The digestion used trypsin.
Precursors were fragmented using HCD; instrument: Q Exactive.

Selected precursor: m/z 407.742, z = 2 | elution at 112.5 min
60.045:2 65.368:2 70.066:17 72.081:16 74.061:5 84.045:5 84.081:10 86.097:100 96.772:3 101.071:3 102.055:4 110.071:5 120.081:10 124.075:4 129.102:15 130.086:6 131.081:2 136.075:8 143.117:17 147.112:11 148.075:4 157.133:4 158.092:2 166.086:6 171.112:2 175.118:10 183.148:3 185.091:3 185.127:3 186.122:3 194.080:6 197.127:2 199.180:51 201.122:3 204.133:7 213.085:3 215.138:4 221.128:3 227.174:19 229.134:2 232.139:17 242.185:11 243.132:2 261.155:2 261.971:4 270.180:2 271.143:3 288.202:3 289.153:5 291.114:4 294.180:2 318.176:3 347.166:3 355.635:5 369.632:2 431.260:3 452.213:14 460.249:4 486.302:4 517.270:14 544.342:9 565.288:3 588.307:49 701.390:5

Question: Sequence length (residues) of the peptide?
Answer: Peptide length = 8 residues.

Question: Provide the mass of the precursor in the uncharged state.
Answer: Result 813.469 Da; calc: (m/z − 1.00728) × 2.

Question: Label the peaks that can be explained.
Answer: 175.118 (y1) | 232.139 (y2) | 347.166 (y3) | 460.249 (y4) | 517.270 (y5) | 588.307 (y6) | 701.390 (y7) | 227.174 (b2) | 158.092 (y1-NH3) | 199.180 (a2) | 143.117 (internal-GL-CO) | 157.133 (internal-LA-CO) | 171.112 (internal-GL) | 185.127 (internal-LA) | 86.097 (L/I immonium)

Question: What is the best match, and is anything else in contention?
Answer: LLAGLDGR (confidence 99%)

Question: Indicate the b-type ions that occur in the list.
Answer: b2.

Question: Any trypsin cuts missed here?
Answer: Missed sites: 0.

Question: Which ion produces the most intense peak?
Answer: The m/z 86.097 peak is L/I immonium, meaning the immonium ion of leucine or isoleucine.